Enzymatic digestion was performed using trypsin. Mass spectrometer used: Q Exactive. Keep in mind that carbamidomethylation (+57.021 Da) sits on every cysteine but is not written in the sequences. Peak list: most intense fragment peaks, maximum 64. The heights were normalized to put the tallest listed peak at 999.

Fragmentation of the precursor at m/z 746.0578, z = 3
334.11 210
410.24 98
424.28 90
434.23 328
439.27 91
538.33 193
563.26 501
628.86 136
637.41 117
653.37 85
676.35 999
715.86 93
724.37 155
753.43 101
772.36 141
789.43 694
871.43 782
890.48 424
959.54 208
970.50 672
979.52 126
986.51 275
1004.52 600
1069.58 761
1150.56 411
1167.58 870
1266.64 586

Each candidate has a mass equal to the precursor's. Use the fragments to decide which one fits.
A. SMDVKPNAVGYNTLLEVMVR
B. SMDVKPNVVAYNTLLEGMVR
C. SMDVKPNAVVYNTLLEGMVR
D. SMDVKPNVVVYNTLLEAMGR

D, i.e. SMDVKPNVVVYNTLLEAMGR. Matched b and y fragment ions: 2 for A, 5 for B, 2 for C and 13 for D.

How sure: firm, 99%
Peak identities:
y5: 563.26
y6: 676.35
y7: 789.43
y8: 890.48
y9: 1004.52
y10: 1167.58
y11: 1266.64
b3: 334.11
b7: 772.36
b8: 871.43
b9: 970.50
b10: 1069.58
b13++: 724.37
y9-H2O: 986.51
y10-NH3: 1150.56
b13-NH3++: 715.86